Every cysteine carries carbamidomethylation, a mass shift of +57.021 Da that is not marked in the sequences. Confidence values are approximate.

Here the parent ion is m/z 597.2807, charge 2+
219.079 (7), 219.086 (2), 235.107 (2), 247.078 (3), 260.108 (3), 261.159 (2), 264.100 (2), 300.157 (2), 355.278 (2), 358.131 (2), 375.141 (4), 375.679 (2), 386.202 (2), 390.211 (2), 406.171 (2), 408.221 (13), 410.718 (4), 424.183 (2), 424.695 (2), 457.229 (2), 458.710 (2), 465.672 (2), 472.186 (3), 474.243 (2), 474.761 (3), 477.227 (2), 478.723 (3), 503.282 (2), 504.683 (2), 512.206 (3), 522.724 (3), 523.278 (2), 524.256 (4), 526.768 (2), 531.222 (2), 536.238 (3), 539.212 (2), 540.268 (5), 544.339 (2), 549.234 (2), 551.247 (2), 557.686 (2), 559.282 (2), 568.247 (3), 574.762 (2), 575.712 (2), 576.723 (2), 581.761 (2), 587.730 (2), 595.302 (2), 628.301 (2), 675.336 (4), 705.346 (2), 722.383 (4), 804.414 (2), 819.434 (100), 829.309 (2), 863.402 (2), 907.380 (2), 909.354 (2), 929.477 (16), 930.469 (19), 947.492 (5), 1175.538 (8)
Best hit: DMQPTNVFGGK
How sure: highly likely
Modifications: none; Molecular formula: C51H80N14O17S; Intensity explained: 60%; Bonds covered: 5 of 10; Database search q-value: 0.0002; From protein: TonB-dependent receptor (CCNA_00210, A0A0H3C4Q2); Residues: 428-438; Species: Caulobacter vibrioides; Observed mass: 1192.547 Da; Specificity: one end was not made by the enzyme; Residues the ladder does not order: D1-M2, T5-V7, G9-K11
Assigned peaks: y8 (819.434); y9-NH3 (930.469); y9-H2O (929.477); y4 (408.221); a2 (219.079); y9 (947.492); y7 (722.383); b2 (247.078); b4 (472.186); internal-MQ (260.108); y9^2 (474.243); y4-H2O (390.211); y7-NH3 (705.346); y3 (261.159)

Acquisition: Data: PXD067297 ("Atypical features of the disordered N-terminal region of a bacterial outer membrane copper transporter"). Sampled organism(s): Caulobacter vibrioides NA1000. Recorded for this sample: strain: NA1000; medium: PYE. enzyme=trypsin. Instrument: timsTOF Pro.